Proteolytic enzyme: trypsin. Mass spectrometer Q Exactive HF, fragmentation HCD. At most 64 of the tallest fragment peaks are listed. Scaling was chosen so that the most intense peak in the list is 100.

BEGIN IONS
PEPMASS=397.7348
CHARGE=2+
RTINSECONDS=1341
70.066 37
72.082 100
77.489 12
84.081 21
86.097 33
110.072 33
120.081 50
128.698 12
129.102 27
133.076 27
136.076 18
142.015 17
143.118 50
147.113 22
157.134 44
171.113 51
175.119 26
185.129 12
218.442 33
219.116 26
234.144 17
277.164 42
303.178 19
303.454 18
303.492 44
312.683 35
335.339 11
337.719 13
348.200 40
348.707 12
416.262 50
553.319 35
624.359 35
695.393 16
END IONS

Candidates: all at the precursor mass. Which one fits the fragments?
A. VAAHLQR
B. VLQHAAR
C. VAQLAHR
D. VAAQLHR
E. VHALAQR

Answer A: VAAHLQR.

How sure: near certain
Peak annotations:
* 175.119 = y1
* 303.178 = y2
* 416.262 = y3
* 553.319 = y4
* 277.164 = y4(2+)
* 624.359 = y5
* 312.683 = y5(2+)
* 695.393 = y6
* 348.200 = y6(2+)
* 171.113 = b2
* 143.118 = a2
* 72.082 = V immonium
* 86.097 = L/I immonium
* 110.072 = H immonium